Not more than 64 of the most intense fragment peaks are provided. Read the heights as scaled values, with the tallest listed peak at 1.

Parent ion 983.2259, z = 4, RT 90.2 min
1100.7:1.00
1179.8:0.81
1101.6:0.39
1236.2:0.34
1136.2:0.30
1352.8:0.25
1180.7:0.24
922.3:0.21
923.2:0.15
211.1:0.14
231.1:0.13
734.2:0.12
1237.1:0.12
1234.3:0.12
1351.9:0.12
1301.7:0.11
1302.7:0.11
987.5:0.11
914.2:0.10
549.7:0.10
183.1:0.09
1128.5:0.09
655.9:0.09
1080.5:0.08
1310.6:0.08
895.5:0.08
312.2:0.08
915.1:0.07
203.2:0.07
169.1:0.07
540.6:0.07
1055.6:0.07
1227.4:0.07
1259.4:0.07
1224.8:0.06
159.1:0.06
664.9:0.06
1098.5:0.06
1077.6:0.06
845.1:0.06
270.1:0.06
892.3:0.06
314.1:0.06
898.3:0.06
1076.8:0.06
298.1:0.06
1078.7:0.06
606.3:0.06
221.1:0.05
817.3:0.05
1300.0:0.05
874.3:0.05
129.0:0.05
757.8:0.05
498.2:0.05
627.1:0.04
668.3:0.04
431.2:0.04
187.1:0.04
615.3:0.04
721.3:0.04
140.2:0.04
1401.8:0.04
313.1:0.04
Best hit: TEPVAEEGEDAVTMLSAPEALTEEEQEELRRELTK
P(correct): 0.90
Molecular formula: C164H269N43O66S
Calculated monoisotopic mass: 3928.8736 Da
Mass error: +0.2 ppm
Explained intensity: 48%
Backbone bonds with an ion: 12 of 34
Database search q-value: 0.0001
From protein: Tumor protein D52 (Tpd52, Q62393)
Species: Mus musculus
Observed mass: 3928.874 Da
Residues whose order the peaks leave open: T1-E2, P3-A5, E7-A11, T13-M14, P18-E19, A20-L21, E23-K35
Ions assigned: 1100.7 -> y18(2+); 1179.8 -> y20(2+); 1236.2 -> y21(2+); 1136.2 -> y19(2+); 231.1 -> b2; 734.2 -> y18(3+); 1234.3 -> y33(3+); 1351.9 -> y23(2+); 1301.7 -> y10 or y22(2+); 987.5 -> y16(2+); 1128.5 -> b11; 1310.6 -> b13-H2O; 895.5 -> y14(2+); 203.2 -> a2; 845.1 -> y13(2+); 498.2 -> b5; 627.1 -> b6; 1401.8 -> y24(2+)

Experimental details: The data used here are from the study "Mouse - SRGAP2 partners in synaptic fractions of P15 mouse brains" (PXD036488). Species: Mus musculus. The sample: strain: Swiss; material: brain synaptic membrane fraction; time: postnatal day 15; extract: co-immunoprecipitation, on-bead tryptic digest. enzyme=trypsin. Fragmentation by HCD; spectra measured on Orbitrap Fusion. Fragments were measured at unit resolution, so match them within 0.5 m/z.